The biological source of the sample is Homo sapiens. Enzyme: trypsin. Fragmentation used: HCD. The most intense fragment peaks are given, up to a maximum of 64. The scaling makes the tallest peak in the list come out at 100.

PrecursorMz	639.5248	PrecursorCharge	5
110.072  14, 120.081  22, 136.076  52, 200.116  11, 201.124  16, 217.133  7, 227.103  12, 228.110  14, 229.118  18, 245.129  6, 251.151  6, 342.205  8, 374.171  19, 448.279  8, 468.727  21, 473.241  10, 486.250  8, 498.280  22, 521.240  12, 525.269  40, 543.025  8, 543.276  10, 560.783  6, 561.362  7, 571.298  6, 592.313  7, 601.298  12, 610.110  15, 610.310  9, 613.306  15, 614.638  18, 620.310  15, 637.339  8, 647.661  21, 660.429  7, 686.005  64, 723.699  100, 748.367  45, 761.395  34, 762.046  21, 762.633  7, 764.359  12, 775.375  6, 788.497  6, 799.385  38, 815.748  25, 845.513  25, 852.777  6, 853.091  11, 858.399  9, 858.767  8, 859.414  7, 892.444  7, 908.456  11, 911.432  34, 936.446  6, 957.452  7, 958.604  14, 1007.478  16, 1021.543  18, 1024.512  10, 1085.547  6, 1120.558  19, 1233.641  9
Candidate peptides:
- FPEFVQYLLDVHRPVGMDIHWDHVSR at M+1 - probable
Formula: C148H214N40O38S
Calculated monoisotopic mass: 3191.5763 Da
Intensity explained: 69%
Backbone bonds with an ion: 15 of 25
Protein: Carbohydrate sulfotransferase 8 (CHST8, Q9H2A9)
Organism: Homo sapiens
Observed mass: 3192.588 Da (M+1 peak)
Residues whose order the peaks leave open: F1-P2, H12-D18, H23-R26
Annotation:
ion	m/z
y18^3	723.699
y17^3	686.005
immonium Y	136.076
b6	748.367
y8^2	525.269
y6	799.385
y19^3	761.395
b7	911.432
y20^3	815.748
y4	498.280
immonium F	120.081
y16^3	647.661
y7^2	468.727
b3	374.171
internal LD	229.118
y15^3	614.638
internal LD-CO	201.124
b5	620.310
y5	613.306
immonium H	110.072
internal PEFVQY	764.359
internal PEFVQ	601.298
internal PE	227.103
b4	521.240
internal PEFV	473.241
b8	1024.512
internal LLD	342.205
a5	592.313
a2	217.133
y7	936.446
b2	245.129
internal IH	251.151